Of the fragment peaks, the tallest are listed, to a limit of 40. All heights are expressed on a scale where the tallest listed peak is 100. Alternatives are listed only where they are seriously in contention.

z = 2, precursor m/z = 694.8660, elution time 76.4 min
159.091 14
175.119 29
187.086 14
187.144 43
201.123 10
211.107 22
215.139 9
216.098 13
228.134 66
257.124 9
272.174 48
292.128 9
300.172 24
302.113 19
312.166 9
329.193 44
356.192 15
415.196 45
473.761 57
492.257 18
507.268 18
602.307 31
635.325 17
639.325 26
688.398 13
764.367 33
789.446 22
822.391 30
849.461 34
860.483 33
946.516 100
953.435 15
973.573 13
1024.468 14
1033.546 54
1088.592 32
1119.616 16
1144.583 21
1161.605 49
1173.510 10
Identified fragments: 175.12 y1, 329.19 y3, 492.26 y4, 639.33 y5, 849.46 y7, 946.52 y8, 473.76 y8(2+), 1033.55 y9, 1161.61 y10, 228.13 b2, 356.19 b3, 312.17 y3-NH3, 1144.58 y10-NH3, 211.11 b2-NH3, 216.10 internal QS, 257.12 internal QQ
Possible sequences:
1. VQQSPPIFYPGR (prob. 90%)
PTMs: none
Elemental formula: C65H97N17O17
Species: Ruegeria pomeroyi
Likely interfering peptide: HGALGAQEYQAMGYPAAGMR, charge 3, m/z 693.66; its peaks: 507.27 b6, 602.31 y6, 635.33 b7, 764.37 b8, 822.39 y8, 953.44 y9, 1024.47 y10

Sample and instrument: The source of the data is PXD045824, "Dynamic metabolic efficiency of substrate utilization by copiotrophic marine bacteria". The study's record names Alteromonas macleodii and Ruegeria pomeroyi DSS-3. Sample details: strain: DSS-3; material: cells; medium: glucose + acetate. The proteins underwent trypsin digestion. Instrument = Orbitrap Fusion.